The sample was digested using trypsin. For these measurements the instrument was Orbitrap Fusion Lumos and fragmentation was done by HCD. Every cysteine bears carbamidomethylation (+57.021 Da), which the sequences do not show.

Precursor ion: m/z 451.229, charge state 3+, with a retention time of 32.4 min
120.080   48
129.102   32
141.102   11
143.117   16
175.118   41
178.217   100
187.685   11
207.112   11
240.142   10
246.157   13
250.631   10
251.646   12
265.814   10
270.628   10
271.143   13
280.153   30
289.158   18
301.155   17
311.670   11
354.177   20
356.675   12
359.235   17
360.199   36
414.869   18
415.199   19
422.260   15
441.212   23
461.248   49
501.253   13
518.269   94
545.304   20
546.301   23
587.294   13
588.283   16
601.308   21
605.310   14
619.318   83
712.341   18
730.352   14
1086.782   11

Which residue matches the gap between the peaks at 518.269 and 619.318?
The gap comes to 101.049. The residue that fits is threonine (T), residue mass 101.048.

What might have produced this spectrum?
* QK[+114.0429]SFQTGTNAR: almost certain

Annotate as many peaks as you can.
Imm-F = 120.080 | y1 = 175.118 | y2 = 246.157 | y5-H2O++ = 250.631 | y6-H2O++ = 301.155 | b2-NH3 = 354.177 | y3 = 360.199 | b3-NH3 = 441.212 | y4 = 461.248 | y5 = 518.269 | b4-H2O = 587.294 | b4-NH3 = 588.283 | y6-H2O = 601.308 | b4 = 605.310 | y6 = 619.318 | y7-NH3 = 730.352

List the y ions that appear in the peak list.
y1, y2, y3, y4, y5 and y6.